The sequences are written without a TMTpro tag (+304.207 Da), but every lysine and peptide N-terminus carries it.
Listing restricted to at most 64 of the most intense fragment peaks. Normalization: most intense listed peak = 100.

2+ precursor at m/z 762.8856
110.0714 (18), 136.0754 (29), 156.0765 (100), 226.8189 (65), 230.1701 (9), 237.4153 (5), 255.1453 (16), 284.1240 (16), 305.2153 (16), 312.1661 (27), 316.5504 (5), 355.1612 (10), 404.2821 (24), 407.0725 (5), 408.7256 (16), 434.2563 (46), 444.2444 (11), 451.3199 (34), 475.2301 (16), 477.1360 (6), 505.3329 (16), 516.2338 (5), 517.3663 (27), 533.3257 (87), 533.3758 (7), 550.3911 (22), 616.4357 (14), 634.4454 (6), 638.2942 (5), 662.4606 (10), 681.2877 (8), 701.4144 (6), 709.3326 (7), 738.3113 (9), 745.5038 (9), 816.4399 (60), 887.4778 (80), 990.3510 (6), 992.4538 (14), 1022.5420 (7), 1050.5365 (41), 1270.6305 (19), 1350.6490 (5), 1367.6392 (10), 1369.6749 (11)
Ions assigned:
110.0714	Imm-H
136.0754	Imm-Y
156.0765	y1
255.1453	y2
284.1240	int(PAD)
305.2153	whole tag
312.1661	y3
355.1612	int(PADA)
434.2563	b1
475.2301	y4
505.3329	a2
533.3257	b2
638.2942	y5
681.2877	int(PADAYY)
701.4144	b4
709.3326	y6
816.4399	b5
887.4778	b6
992.4538	y9
1022.5420	a7
1050.5365	b7
1270.6305	b9
Best hit: EVPADAYYGVH, firm, 99%
Mods: only the fixed ones | Molecular formula: C64[13C]7H102N14[15N]2O21 | Share of listed intensity explained: 67% | Bond coverage: 9 of 10 | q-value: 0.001 | Neutral mass: 1523.757 Da | Peptide ends: one end was not made by the enzyme

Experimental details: The peptides come from proteins digested with trypsin. Mass spectrometer used: Orbitrap Fusion Lumos.